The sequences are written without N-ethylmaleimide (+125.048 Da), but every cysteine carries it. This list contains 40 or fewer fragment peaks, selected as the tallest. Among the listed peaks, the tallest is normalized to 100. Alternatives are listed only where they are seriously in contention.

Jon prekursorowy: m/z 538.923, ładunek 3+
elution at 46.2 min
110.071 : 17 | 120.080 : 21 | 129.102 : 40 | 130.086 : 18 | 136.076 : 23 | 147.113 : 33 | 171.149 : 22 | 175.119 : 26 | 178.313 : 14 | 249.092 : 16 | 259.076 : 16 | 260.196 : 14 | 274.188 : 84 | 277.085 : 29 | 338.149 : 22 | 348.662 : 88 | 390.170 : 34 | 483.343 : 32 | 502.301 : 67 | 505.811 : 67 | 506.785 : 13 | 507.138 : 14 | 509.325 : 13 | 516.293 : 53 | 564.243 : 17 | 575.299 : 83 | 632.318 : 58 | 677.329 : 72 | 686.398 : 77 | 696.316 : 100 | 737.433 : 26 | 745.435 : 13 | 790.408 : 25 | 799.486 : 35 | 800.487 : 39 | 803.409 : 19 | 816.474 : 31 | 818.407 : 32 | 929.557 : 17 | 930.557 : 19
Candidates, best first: {"EHAPELLEPM[Oxidation]NYR": "99%"}
Modifications: oxidation on M10; Elemental formula: C70H107N19O23S; Matched intensity: 31%; Protein's organism: Rhodotorula toruloides
Annotated peaks:
mz,ion
696.316,y5
348.662,y5^2
677.329,b6
632.318,y5-CH4SO
175.119,y1
790.408,b7
136.076,immonium Y
338.149,b3
110.071,immonium H
564.243,b5

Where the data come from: Species listed for the study: Yarrowia lipolytica and Rhodotorula toruloides. Sample conditions: strain: IFO0880; material: cells; method: label-free data-dependent acquisition, Orbitrap Fusion Lumos. The protease here was trypsin. For these spectra the fragmentation method was HCD.